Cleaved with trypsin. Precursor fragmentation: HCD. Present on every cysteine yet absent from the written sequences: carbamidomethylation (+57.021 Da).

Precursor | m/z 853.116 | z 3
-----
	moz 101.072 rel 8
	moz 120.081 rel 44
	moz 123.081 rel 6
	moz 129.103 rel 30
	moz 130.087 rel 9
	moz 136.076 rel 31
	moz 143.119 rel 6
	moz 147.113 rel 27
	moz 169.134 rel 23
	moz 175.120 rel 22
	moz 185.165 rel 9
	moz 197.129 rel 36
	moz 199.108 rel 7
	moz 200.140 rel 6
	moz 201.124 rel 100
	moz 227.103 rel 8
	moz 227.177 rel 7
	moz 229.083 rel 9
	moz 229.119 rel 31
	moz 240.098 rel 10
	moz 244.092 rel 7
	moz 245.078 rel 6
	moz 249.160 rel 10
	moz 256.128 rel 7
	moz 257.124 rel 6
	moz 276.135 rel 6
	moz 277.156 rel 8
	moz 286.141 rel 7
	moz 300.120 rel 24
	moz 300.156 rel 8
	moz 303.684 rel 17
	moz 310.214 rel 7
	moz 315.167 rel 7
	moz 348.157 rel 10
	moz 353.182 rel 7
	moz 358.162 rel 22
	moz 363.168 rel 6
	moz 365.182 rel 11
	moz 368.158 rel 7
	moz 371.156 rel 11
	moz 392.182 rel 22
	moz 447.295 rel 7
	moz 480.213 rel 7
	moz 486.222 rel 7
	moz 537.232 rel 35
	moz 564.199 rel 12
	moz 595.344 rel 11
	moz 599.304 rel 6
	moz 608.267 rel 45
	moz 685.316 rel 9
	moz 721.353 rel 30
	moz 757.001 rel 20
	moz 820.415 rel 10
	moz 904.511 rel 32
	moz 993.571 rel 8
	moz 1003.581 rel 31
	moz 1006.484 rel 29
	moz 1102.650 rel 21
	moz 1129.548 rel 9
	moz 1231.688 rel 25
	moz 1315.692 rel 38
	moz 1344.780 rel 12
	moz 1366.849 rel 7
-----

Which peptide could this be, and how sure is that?
1) LYDLYSFQVIPVLGEVIAGDW(+31.99)K (probable)

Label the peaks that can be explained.
147.113 is y_1 | 365.182 is y_2 | 480.213 is y_3 | 537.232 is y_4 | 608.267 is y_5 | 721.353 is y_6 | 820.415 is y_7 | 1006.484 is y_9 | 1315.692 is y_12 | 277.156 is b_2 | 392.182 is b_3 | 1129.548 is b_9 | 129.103 is y_1-H2O | 130.087 is y_1-NH3 | 348.157 is y_2-NH3 | 249.160 is a_2 | 244.092 is internal AGD | 286.141 is internal GEV | 300.156 is internal LGE | 310.214 is internal VIP | 363.168 is internal SFQ | 595.344 is internal PVLGEV | 101.072 is immonium Q | 120.081 is immonium F | 136.076 is immonium Y

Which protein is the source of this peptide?
2-methoxy-6-polyprenyl-1,4-benzoquinol methylase, mitochondrial (COQ5, Q5HYK3, Homo sapiens), residues 258 to 279.